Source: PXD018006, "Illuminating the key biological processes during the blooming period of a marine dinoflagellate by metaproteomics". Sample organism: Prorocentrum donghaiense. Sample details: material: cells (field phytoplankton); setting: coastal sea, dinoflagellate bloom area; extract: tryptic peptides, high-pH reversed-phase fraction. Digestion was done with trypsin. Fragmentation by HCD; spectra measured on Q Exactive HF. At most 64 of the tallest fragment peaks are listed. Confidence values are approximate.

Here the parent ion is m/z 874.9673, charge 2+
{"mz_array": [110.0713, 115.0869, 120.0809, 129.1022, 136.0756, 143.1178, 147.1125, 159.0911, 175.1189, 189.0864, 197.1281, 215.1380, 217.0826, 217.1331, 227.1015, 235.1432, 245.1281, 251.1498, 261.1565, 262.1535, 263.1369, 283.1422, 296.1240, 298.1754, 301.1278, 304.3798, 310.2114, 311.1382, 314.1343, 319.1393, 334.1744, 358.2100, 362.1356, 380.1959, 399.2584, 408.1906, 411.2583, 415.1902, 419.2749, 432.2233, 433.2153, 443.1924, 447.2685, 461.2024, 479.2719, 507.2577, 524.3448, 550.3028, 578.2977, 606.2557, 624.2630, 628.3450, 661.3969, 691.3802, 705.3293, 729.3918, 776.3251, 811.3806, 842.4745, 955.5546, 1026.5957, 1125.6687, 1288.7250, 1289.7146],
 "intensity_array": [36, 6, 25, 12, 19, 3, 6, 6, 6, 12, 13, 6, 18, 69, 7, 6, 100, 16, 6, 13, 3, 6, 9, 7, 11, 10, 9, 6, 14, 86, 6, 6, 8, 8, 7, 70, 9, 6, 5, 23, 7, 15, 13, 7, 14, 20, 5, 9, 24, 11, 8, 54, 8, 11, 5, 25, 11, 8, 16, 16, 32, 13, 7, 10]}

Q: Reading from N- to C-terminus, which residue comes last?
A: Residue: tyrosine (Y).

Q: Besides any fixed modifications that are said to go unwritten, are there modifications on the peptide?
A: Negative.

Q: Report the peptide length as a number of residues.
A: The peptide has 15 residues.

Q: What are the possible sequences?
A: SEPFYVAIITPVIHY
Assignment confidence: 99%
Other contenders: none close

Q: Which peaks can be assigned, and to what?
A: Imm-H = 110.0713, Imm-F = 120.0809, Imm-Y = 136.0756, a2 = 189.0864, internal PV = 197.1281, internal IT = 215.1380, b2 = 217.0826, internal PF-CO = 217.1331, internal EP = 227.1015, internal YV-CO = 235.1432, internal PF = 245.1281, internal IH = 251.1498, internal YV = 263.1369, internal FY-CO = 283.1422, b3-H2O = 296.1240, internal TPV = 298.1754, y2-H2O = 301.1278, internal PVI = 310.2114, internal FY = 311.1382, b3 = 314.1343, y2 = 319.1393, internal YVA = 334.1744, internal AIIT = 399.2584, internal PFY = 408.1906, internal ITPV = 411.2583, y3 = 432.2233, b4-H2O = 443.1924, internal PVIH = 447.2685, b4 = 461.2024, internal PFYV = 507.2577, internal PFYVA = 578.2977, b5-H2O = 606.2557, b5 = 624.2630, y5 = 628.3450, internal PFYVAI = 691.3802, b6-H2O = 705.3293, y6 = 729.3918, y7 = 842.4745, y8 = 955.5546, y9 = 1026.5957, y10 = 1125.6687, y11 = 1288.7250